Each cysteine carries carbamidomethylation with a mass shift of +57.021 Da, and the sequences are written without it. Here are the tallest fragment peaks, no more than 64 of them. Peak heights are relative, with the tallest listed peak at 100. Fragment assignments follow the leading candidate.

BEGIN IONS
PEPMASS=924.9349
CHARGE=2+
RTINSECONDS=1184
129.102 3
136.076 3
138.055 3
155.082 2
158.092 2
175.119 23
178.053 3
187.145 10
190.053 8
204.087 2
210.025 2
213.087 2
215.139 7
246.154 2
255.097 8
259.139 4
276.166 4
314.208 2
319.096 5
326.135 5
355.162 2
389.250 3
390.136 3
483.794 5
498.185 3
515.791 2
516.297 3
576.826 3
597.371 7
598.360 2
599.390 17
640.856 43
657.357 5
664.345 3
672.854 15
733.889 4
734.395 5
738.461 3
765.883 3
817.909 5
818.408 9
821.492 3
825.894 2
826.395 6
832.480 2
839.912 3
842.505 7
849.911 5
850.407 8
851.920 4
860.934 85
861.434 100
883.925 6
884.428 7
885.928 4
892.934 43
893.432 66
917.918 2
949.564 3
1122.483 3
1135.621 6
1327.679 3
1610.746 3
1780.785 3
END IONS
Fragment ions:
893.432  prec-CH4SO^2+ isotope
640.856  y12-CH4SO^2+
892.934  prec-CH4SO^2+
175.119  y1
599.390  y5
672.854  y12^2+
255.097  b2-CH4SO
190.053  b1
483.794  y8-CH4SO^2+
319.096  b2
326.135  b3-CH4SO
734.395  y14-CH4SO^2+ isotope
259.139  y2-NH3
276.166  y2
733.889  y14-CH4SO^2+
390.136  b3
765.883  y14^2+
498.185  b5-CH4SO
389.250  y3
1327.679  y12-NH3
664.345  y12-NH3^2+
1610.746  b15-CH4SO
738.461  y6-NH3
158.092  y1-NH3
515.791  y8^2+
Peptide: (ac)-M(ox)EADGAGEQM(ox)RPLLTR (99%)
Mods: acetylation on the N-terminus, oxidation on M1 and oxidation on M10
Precursor error: +2.5 ppm
Intensity explained: 46%
Bond coverage: 9 of 15
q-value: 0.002
Neutral mass: 1847.855 Da

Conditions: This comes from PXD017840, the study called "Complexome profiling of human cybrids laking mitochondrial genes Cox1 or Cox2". The sample analysed here came from Homo sapiens. Recorded for this sample: run type: fraction series; strain: 143B osteosarcoma-derived cybrid; genotype: lacking mitochondrial MT-CO2 (Cox2); extract: blue-native gel slice, in-gel tryptic digest; fraction: 32. enzyme=trypsin. The fragmentation method was HCD, and the measurements were made on Q Exactive.